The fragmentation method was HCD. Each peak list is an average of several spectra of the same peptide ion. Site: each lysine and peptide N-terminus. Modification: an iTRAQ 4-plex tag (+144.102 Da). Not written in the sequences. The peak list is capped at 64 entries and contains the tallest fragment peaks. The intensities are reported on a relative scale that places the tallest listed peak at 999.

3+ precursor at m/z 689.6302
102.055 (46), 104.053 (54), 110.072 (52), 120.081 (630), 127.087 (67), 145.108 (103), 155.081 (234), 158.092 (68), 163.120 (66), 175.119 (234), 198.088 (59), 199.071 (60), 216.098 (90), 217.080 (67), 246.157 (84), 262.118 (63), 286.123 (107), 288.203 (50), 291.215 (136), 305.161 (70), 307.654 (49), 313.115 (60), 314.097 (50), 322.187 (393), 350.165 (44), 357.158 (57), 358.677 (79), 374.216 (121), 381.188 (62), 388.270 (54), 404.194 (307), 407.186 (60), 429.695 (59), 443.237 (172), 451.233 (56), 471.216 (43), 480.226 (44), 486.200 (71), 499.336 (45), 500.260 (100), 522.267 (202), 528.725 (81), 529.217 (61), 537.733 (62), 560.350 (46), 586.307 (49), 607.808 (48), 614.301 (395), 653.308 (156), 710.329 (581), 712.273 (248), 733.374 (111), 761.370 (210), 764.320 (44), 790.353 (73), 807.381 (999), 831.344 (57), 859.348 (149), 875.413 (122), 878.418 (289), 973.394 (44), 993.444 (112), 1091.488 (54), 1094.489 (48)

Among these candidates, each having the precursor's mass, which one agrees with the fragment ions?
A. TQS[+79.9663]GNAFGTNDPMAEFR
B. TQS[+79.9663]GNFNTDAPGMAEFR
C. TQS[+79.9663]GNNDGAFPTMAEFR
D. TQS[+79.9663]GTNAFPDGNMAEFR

TQS[+79.9663]GNFNTDAPGMAEFR, option B.

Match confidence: confident
Peaks accounted for: 175.119 = y1, 322.187 = y2, 451.233 = y3, 522.267 = y4, 653.308 = y5, 710.329 = y6, 807.381 = y7, 404.194 = y7²⁺, 878.418 = y8, 993.444 = y9, 1094.489 = y10, 246.157 = b1, 374.216 = b2, 712.273 = b5, 859.348 = b6, 973.394 = b7, 158.092 = y1-NH3, 305.161 = y2-NH3, 790.353 = y7-NH3, 443.237 = b3-H3PO4, 500.260 = b4-H3PO4, 614.301 = b5-H3PO4, 761.370 = b6-H3PO4, 875.413 = b7-H3PO4, 1091.488 = b9-H3PO4, 831.344 = a6, 127.087 = int(PG-CO), 155.081 = int(PG), 198.088 = int(NT-H2O), 199.071 = int(TD-H2O), 216.098 = int(NT), 217.080 = int(TD), 262.118 = int(NF), 286.123 = int(PGM), 357.158 = int(APGM), 486.200 = int(PGMAE), 102.055 = E immonium, 104.053 = M immonium, 120.081 = F immonium, 145.108 = tag ion